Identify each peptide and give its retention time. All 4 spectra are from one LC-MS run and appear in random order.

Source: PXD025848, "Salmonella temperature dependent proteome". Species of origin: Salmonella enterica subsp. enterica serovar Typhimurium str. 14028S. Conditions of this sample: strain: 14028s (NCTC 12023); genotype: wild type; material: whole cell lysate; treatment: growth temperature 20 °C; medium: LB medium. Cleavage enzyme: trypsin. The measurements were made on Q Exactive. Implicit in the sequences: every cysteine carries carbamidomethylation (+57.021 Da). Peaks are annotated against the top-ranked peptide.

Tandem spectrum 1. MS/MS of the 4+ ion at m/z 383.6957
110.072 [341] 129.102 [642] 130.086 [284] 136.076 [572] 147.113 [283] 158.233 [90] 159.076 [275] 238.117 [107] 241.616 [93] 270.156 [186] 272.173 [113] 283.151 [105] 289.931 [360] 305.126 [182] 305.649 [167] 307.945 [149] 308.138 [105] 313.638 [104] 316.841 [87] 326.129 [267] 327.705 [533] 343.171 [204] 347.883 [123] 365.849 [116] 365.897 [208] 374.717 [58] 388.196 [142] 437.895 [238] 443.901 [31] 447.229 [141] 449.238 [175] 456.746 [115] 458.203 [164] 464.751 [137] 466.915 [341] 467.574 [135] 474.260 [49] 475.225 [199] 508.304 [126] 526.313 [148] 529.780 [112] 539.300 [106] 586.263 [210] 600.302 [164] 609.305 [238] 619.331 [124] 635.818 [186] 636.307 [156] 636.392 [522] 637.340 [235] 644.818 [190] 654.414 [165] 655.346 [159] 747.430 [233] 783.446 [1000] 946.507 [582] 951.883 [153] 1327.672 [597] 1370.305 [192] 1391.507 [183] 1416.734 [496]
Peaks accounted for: 783.45 [y6]; 129.10 [y1-H2O]; 1327.67 [y10-H2O]; 946.51 [y7]; 136.08 [Imm-Y]; 327.71 [y5++]; 636.39 [y5-H2O]; 1416.73 [y11]; 110.07 [Imm-H]; 130.09 [y1-NH3]; 147.11 [y1]; 159.08 [a2]; 586.26 [b5]; 343.17 [b3]; 449.24 [y10+++]; 654.41 [y5]; 458.20 [b4]; 464.75 [y7-H2O++]
Likeliest peptide: DARDQYEIRTHK
P(correct): 99%
Competing matches: none
Eluted at 33.5 min

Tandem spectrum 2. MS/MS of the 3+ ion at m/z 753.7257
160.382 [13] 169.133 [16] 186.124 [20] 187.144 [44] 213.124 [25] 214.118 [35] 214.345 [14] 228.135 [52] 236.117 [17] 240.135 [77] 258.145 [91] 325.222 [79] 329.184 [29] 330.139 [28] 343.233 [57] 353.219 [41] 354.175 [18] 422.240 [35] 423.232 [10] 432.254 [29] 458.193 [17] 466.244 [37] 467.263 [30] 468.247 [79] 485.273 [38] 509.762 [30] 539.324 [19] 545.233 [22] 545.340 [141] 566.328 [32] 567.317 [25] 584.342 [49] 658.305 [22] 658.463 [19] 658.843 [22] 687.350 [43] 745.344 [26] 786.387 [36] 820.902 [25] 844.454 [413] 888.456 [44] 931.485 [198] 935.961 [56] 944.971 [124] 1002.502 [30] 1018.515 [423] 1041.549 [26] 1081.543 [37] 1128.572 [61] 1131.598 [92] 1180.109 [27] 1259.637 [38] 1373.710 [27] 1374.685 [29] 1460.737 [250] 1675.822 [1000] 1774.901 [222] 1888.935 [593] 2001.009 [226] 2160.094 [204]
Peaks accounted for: 1675.82 [y16]; 1888.94 [y18]; 1018.52 [y9]; 844.45 [y7]; 1460.74 [y14]; 1774.90 [y17]; 2160.09 [y21]; 931.49 [y8]; 545.34 [y4]; 944.97 [y18++]; 1131.60 [y10]; 258.15 [b3]; 468.25 [b5-NH3]; 240.14 [b3-H2O]; 1128.57 [b12]; 935.96 [y18-H2O++]; 228.14 [int(IN)]; 584.34 [b6]; 687.35 [y13++]; 353.22 [b4-H2O]; 485.27 [b5]; 466.24 [y8++]; 786.39 [y15-NH3++]; 214.12 [int(NV)]; 566.33 [b6-H2O]; 467.26 [b5-H2O]; 509.76 [y9++]; 432.25 [y3]; 329.18 [int(TIN)]; 330.14 [int(QSGG)]; 1373.71 [y13]; 567.32 [b6-NH3]; 658.84 [y12++]; 186.12 [int(NV-CO)]
Likeliest peptide: VGTINVSQSGGQISSPSDLREK
P(correct): 99%
Competing matches: none
Eluted at 73.1 min

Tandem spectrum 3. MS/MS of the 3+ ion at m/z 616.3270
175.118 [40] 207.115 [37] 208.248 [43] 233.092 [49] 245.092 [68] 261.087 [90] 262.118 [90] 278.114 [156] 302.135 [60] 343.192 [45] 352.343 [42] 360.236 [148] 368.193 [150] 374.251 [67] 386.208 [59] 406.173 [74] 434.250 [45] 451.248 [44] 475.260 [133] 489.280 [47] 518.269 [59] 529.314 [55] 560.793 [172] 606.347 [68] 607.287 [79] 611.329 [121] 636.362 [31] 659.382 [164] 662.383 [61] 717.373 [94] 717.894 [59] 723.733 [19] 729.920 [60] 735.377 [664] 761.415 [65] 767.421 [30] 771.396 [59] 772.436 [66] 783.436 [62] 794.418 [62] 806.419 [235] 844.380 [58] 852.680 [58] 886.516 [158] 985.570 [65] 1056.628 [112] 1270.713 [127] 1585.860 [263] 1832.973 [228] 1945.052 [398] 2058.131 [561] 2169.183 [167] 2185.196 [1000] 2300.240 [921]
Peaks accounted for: 1585.86 [y15]; 659.38 [y6]; 886.52 [y8]; 1270.71 [y12]; 1056.63 [y10]; 262.12 [b2]; 245.09 [b2-NH3]; 374.25 [y3]; 985.57 [y9]; 844.38 [b8-H2O]; 489.28 [y4]
Likeliest peptide: FNESVDVAVNLGIDARK
P(correct): 99%
Competing matches: none
Eluted at 93.4 min

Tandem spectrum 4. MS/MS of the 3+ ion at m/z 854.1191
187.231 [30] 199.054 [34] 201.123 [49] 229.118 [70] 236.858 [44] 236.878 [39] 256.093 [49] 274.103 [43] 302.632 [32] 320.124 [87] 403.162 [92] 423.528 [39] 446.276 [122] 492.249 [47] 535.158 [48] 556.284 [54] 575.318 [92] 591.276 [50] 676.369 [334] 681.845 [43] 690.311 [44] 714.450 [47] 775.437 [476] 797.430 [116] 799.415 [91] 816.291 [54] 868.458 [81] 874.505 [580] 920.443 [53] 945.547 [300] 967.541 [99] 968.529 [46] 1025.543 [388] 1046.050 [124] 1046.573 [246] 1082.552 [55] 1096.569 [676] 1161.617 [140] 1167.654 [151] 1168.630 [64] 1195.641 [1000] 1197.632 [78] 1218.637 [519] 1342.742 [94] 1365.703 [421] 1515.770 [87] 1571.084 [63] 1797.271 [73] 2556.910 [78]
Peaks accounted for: 1195.64 [b11]; 1096.57 [b10]; 874.51 [y7]; 1218.64 [y11]; 775.44 [y6]; 1365.70 [y12]; 1025.54 [b9]; 676.37 [y5]; 945.55 [y8]; 1167.65 [a11]; 1161.62 [y10]; 1046.05 [y19++]; 446.28 [y3]; 797.43 [b7]; 575.32 [y4]; 320.12 [int(FGD)]; 229.12 [b2]; 201.12 [a2]; 256.09 [int(GDT-H2O)]; 274.10 [int(GDT)]
Likeliest peptide: LDLQNGRIDAVFGDTAVVTEWLK
P(correct): 99%
Competing matches: none
Eluted at 125.6 min